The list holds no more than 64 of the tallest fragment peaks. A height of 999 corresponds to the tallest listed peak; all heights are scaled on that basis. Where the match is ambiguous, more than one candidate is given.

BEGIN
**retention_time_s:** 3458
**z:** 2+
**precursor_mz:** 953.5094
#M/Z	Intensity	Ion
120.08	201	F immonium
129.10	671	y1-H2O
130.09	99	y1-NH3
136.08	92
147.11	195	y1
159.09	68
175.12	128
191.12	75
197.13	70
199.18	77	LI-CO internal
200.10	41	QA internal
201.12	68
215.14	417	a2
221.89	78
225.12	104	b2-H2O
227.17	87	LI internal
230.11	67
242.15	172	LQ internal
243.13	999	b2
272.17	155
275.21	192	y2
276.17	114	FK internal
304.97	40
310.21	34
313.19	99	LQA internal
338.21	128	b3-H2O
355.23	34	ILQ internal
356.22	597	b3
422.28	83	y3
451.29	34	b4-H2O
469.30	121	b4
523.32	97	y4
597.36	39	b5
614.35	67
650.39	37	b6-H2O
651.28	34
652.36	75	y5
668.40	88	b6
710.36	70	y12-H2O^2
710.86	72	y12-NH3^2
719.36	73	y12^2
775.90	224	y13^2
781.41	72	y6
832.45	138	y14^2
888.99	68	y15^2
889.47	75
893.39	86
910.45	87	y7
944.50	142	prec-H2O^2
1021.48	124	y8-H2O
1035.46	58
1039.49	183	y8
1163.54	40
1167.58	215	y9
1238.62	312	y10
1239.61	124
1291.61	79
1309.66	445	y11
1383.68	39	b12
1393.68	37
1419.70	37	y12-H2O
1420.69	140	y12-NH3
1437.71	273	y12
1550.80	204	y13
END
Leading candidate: ELILQAAKEEEETFKK (very high)
Precursor mass error: -2.8 ppm | Matched intensity: 84% | Species: Mus musculus | Neutral mass: 1905.004 Da

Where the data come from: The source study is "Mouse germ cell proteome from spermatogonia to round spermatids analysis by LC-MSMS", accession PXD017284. The sample analysed here came from Mus musculus. Experimental condition: material: male germ cells; time: round spermatids; fraction: fraction 1. Digested with trypsin. The peptide ions were fragmented by HCD; the mass spectrometer was Q Exactive HF.